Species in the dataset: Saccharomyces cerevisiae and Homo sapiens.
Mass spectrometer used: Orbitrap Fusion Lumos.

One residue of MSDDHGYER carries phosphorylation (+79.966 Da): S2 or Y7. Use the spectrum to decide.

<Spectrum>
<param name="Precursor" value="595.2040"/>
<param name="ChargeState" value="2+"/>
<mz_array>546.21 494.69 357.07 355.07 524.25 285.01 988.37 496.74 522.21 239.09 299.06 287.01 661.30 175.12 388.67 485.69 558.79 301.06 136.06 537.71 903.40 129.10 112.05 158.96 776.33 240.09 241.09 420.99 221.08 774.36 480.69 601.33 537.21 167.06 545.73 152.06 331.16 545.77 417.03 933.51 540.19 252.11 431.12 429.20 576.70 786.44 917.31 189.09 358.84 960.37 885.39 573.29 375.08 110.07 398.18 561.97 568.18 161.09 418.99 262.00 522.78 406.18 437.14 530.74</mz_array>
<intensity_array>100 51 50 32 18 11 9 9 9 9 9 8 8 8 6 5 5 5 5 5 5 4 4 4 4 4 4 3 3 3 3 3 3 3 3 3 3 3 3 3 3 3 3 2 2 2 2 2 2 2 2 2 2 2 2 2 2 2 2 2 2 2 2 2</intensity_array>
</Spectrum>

S2 fits y6++ at 388.67, y4 at 524.25 and y5 at 661.30; the alternative, Y7, fails to. S2 is the modified position, so the peptide reads MS[+79.9663]DDHGYER.

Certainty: 99%
Fragment assignments: 546.21 = prec-H3PO4++ | 524.25 = y4 | 661.30 = y5 | 175.12 = y1 | 388.67 = y6++ | 776.33 = y6 | 480.69 = y8-H3PO4++ | 331.16 = y5++ | 431.12 = b4-H3PO4 | 917.31 = b8-H3PO4 | 960.37 = y8-H3PO4 | 110.07 = imm(H) | 568.18 = b5-H3PO4